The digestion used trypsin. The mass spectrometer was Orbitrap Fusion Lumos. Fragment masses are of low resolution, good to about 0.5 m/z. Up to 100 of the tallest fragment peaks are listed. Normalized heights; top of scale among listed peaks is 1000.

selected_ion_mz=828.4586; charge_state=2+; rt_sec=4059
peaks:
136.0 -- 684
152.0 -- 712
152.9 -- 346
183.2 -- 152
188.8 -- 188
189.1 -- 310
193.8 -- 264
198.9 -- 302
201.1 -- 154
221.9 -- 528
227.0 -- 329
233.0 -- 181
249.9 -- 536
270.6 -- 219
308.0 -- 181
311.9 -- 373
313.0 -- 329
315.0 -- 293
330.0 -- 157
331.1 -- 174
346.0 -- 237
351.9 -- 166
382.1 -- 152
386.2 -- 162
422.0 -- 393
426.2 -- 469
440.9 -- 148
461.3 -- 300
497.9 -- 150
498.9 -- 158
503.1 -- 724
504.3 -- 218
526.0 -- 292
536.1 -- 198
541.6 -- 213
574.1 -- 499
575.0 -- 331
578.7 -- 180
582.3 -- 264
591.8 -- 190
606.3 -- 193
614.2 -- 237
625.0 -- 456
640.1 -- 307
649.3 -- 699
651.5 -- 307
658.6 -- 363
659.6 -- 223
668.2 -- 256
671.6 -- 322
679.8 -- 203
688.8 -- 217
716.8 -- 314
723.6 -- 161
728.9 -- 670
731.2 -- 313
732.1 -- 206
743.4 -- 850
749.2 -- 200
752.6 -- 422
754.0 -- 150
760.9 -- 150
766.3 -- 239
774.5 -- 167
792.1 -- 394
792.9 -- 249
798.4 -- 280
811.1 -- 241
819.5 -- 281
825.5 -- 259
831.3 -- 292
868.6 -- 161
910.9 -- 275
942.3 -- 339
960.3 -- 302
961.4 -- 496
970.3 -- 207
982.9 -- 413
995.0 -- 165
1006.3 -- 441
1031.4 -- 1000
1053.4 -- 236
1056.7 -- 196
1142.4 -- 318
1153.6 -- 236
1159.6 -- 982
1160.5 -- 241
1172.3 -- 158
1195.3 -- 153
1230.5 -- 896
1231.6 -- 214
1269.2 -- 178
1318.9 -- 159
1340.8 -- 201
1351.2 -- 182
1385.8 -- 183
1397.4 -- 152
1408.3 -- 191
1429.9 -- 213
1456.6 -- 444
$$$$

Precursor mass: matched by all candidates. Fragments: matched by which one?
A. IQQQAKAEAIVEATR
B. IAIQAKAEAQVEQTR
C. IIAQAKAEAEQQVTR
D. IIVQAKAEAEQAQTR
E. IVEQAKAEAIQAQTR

Answer: C

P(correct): 99%
Explained peaks: a2 (198.9), b2 (227.0), b4 (426.2), y4 (503.1), y4 13C (504.3), y5-NH3 (614.2), y12 2+ (679.8), parent-H2O 2+ (819.5), b8 (825.5), y7 (831.3), y8 (960.3), y9 (1031.4), b11 (1153.6), y10 (1159.6), y10 13C (1160.5), y11 (1230.5), y11 13C (1231.6), y13 (1429.9)